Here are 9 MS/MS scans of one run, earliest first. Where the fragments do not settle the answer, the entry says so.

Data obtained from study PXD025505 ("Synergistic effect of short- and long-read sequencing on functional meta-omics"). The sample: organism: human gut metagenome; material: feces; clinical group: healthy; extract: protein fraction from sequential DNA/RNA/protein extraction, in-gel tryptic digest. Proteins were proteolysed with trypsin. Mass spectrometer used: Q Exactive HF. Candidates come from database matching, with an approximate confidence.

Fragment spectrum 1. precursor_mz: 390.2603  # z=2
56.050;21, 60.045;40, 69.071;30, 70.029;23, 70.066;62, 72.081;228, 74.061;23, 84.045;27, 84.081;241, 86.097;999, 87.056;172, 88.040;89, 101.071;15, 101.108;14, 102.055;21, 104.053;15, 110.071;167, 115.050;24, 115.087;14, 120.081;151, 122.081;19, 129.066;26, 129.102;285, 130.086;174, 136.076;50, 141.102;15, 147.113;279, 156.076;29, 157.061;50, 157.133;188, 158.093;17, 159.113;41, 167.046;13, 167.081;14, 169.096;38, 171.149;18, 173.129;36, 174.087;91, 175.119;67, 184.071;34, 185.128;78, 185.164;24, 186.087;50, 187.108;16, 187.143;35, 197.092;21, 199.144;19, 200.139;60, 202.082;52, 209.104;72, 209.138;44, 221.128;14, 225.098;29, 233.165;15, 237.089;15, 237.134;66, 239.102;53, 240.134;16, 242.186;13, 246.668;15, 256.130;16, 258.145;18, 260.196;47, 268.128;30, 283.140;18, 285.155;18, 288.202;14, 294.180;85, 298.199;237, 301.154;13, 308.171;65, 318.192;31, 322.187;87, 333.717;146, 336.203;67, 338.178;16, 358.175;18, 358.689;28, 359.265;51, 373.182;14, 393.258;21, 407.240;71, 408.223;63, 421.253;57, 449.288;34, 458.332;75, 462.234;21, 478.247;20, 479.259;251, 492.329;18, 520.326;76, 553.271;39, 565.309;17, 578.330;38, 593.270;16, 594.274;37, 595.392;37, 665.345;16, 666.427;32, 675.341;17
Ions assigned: 72.08 immonium V, 84.08 immonium K-NH3, 86.10 immonium L/I, 101.11 immonium K, 110.07 immonium H, 129.10 y1-H2O, 130.09 y1-NH3, 147.11 y1, 157.13 a2, 171.15 VV-CO internal, 185.13 b2, 199.14 VV internal, 209.10 AH internal, 209.14 HV-CO internal, 237.13 HV internal, 242.19 y2-H2O, 260.20 y2, 298.20 y5++, 308.17 AHV internal, 322.19 b3, 333.72 y6++, 336.20 HVV internal, 359.27 y3, 393.26 a4, 407.24 AHVV internal, 421.25 b4, 449.29 HVVL internal, 458.33 y4, 492.33 a5, 520.33 b5, 595.39 y5, 666.43 y6
Top hit: IAHVVLK (prob. 85%); or another sequence or form (prob. 15%)
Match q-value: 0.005 | Measured neutral mass: 778.506 Da | Order not fixed by the main ion series: none

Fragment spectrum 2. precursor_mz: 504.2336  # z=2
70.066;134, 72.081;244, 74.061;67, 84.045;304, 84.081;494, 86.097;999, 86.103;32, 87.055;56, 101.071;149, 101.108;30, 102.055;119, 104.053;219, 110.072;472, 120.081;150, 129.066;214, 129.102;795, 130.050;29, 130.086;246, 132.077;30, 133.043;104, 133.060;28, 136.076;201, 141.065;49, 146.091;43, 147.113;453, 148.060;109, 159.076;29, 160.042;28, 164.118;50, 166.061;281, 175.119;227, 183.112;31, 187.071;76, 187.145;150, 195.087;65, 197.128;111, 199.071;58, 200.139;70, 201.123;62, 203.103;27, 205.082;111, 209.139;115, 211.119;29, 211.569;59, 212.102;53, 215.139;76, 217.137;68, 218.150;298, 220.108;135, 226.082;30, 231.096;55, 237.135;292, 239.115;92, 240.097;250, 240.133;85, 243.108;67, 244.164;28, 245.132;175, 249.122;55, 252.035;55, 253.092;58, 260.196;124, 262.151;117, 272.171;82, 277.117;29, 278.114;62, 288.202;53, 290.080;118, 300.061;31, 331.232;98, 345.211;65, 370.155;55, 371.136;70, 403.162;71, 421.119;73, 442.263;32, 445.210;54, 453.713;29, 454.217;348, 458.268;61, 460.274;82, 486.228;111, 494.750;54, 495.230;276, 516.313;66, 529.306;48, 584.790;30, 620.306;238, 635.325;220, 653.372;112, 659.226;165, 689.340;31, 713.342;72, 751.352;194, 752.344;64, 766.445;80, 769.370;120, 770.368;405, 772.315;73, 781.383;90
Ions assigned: 84.05 immonium E-H2O, 84.08 immonium K-NH3, 86.10 immonium L/I, 101.07 a1, 101.11 immonium K, 102.06 immonium E, 104.05 immonium M, 129.10 y1-H2O, 130.09 y1-NH3, 133.04 immonium C(cam), 147.11 y1, 200.14 y2-H2O, 201.12 y2-NH3, 218.15 y2, 239.12 b2-H2O, 240.10 b2-NH3, 331.23 y3, 370.16 b3-H2O, 371.14 b3-NH3, 403.16 C(cam)EI internal, 421.12 MC(cam)E internal, 442.26 y4-H2O, 460.27 y4, 495.23 p-H2O++, 620.31 y5, 659.23 b5-H2O, 751.35 y6, 772.32 b6-H2O
Top hit: QQMC(cam)EIAK (prob. 90%)
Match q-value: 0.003 | Measured neutral mass: 1006.453 Da | Order not fixed by the main ion series: none

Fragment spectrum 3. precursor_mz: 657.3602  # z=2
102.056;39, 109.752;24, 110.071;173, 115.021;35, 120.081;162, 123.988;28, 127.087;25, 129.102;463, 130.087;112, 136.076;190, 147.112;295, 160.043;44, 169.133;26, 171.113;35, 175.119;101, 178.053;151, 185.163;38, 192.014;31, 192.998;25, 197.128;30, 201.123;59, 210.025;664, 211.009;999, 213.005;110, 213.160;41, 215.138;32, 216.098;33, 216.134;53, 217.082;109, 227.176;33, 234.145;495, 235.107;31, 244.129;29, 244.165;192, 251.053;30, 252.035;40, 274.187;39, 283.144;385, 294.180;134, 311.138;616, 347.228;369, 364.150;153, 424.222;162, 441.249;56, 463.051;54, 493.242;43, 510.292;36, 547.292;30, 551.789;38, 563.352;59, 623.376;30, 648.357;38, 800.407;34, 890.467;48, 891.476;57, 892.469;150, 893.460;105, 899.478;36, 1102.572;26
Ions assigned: none made
Top hit: unassigned
Measured neutral mass: 1312.706 Da

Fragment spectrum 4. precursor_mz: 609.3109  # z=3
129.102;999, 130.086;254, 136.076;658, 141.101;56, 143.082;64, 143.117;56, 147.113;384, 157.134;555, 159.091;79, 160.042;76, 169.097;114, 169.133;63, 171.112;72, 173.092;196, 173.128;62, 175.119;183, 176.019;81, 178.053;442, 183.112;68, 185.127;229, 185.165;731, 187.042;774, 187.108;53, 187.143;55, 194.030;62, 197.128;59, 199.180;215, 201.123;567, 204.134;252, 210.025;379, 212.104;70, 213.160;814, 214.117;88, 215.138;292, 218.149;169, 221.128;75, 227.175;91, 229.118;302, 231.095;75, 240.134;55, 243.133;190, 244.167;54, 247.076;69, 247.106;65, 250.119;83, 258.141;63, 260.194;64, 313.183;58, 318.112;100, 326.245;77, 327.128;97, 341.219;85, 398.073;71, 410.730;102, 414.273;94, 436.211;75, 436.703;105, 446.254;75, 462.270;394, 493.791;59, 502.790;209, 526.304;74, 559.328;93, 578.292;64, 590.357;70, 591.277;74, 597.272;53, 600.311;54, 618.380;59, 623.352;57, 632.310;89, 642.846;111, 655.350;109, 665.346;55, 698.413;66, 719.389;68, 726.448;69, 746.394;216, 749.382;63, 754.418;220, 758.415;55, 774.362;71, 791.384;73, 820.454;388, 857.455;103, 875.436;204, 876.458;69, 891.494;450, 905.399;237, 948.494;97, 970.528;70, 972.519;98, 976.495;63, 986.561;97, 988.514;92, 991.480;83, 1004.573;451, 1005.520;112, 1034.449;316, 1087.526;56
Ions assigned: none made
Top hit: no peptide assigned
Measured neutral mass: 1824.911 Da

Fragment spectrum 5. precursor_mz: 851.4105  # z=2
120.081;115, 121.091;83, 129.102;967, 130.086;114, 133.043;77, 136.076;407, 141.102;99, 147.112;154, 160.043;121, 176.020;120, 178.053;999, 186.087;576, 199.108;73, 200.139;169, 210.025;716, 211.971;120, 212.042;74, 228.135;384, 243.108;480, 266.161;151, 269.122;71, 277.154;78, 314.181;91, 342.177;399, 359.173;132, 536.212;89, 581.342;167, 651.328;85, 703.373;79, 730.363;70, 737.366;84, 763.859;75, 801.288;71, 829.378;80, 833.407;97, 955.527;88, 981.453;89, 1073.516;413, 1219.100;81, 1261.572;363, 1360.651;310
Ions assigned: 120.08 immonium F, 129.10 y1-H2O, 130.09 y1-NH3, 133.04 immonium C(cam), 147.11 y1, 186.09 b2, 228.14 AGV internal, 243.11 b3, 314.18 a4, 342.18 b4, 581.34 y5, 730.36 y14++, 1073.52 y10, 1261.57 y12, 1360.65 y13
Top hit: NAGVVGMGGAC(cam)FPTHVK (prob. 90%)
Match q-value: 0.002 | Measured neutral mass: 1700.806 Da | Order not fixed by the main ion series: N1-A2, G6-M7, G8-F12, P13-V16

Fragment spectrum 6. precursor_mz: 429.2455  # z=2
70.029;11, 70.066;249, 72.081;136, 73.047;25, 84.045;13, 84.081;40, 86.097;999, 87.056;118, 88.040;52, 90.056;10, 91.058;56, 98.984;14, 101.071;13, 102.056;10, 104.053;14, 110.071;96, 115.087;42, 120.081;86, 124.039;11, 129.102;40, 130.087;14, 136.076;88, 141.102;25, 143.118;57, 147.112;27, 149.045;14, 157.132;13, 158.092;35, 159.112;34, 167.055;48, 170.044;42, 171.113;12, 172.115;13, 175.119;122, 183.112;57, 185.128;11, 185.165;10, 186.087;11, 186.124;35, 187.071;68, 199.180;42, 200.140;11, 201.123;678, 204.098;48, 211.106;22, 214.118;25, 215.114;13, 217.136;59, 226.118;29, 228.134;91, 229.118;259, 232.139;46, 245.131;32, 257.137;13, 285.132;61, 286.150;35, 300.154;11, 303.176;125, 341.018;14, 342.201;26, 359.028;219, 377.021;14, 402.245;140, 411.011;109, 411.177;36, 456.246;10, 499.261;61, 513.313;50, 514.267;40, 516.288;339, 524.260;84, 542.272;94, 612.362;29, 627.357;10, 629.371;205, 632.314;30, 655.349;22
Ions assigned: 72.08 immonium V, 86.10 immonium L/I, 87.06 immonium N, 88.04 a1, 143.12 VA-CO internal, 158.09 y1-NH3, 171.11 VA internal, 175.12 y1, 186.12 NV-CO internal, 200.14 LN-CO internal, 201.12 a2, 211.11 b2-H2O, 214.12 NV internal, 215.11 y2-NH3, 228.13 LN internal, 229.12 b2, 232.14 y2, 286.15 y3-NH3, 303.18 y3, 342.20 b3, 402.25 y4, 456.25 b4, 499.26 y5-NH3, 516.29 y5, 629.37 y6
Top hit: DLLNVAGR (prob. 95%)
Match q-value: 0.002 | Measured neutral mass: 856.476 Da | Order not fixed by the main ion series: D1-L2

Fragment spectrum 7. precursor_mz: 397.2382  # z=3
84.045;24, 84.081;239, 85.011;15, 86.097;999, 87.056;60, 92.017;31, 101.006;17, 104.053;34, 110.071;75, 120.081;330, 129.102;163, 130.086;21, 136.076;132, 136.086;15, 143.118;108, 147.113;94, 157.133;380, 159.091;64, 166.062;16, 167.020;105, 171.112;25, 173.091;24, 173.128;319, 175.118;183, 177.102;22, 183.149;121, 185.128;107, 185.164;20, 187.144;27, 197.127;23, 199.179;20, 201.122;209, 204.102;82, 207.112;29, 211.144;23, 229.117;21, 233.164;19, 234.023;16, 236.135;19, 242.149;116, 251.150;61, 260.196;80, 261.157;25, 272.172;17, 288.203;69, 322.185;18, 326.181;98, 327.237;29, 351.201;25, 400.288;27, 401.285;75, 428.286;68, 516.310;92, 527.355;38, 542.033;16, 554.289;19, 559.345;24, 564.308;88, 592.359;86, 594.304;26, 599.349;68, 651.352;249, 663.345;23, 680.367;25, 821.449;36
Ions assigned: 84.08 immonium K-NH3, 86.10 immonium L/I, 104.05 immonium M, 175.12 y1, 211.14 b2-NH3, 288.20 y2, 400.29 a4, 401.29 y3, 428.29 b4, 516.31 y4, 527.36 b5, 599.35 y5-CH4SO, 663.35 y5
Top hit: KVSIVM(ox)DLIR (prob. 90%)
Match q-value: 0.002 | Measured neutral mass: 1188.693 Da | Order not fixed by the main ion series: K1-I4

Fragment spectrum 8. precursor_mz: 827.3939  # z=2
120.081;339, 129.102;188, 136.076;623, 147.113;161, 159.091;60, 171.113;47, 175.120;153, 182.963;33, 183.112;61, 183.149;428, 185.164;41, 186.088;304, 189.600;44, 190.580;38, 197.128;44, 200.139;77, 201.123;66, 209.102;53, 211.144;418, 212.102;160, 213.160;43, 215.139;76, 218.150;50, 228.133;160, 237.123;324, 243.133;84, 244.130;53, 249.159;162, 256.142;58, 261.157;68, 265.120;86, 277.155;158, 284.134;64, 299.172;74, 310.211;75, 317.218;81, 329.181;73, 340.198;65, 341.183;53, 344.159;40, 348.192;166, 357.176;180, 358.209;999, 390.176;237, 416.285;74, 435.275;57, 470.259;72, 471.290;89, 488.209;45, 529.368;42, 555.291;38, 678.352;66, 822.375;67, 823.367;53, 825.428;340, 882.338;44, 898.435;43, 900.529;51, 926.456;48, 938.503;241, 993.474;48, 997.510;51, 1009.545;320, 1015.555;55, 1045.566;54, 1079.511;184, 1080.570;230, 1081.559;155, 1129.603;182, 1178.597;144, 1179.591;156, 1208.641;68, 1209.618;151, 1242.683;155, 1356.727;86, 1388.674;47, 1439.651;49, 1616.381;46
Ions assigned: 120.08 immonium F, 175.12 y1, 435.28 y3, 678.35 y6, 825.43 y7, 938.50 y8, 1009.55 y9, 1080.57 y10, 1209.62 y11
Top hit: GGTGGDEAAIFAGDLFR (prob. 95%)
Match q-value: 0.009 | Measured neutral mass: 1652.773 Da | Order not fixed by the main ion series: G1-D6, A12-D14, L15-F16

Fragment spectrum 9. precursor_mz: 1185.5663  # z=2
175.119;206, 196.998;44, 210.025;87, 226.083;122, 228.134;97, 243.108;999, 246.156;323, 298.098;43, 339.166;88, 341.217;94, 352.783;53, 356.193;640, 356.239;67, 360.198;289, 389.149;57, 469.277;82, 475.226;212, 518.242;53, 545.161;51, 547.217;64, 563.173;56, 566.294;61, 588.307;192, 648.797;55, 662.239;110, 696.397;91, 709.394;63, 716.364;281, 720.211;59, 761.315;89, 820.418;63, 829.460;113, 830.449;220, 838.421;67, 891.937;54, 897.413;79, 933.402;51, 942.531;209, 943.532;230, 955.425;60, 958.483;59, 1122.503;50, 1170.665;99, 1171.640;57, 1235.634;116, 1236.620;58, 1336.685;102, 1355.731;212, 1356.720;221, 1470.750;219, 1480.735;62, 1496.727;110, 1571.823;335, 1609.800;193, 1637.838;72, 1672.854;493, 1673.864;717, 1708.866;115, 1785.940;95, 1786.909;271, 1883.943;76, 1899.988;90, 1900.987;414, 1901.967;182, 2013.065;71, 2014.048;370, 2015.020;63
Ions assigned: 545.16 b5-H2O, 563.17 b5, 662.24 b6, 761.32 b7, 1235.63 y11, 1336.69 y12, 1496.73 y13, 1609.80 y14, 1708.87 y15
Top hit: DASC(cam)EVVIC(cam)TPYTDLVTAVEK (prob. 85%); or another sequence or form (prob. 15%)
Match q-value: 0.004 | Measured neutral mass: 2369.118 Da | Order not fixed by the main ion series: D1-E5, P11-K21
Another precursor seems to contribute: NQILNLTTDNANILLQIDNAR, charge 2, m/z 1184.14; its peaks: 175.12 y1, 243.11 b2, 246.16 y2, 356.19 b3, 360.20 y3, 588.31 y5, 696.40 b6, 716.36 y6, 942.53 y8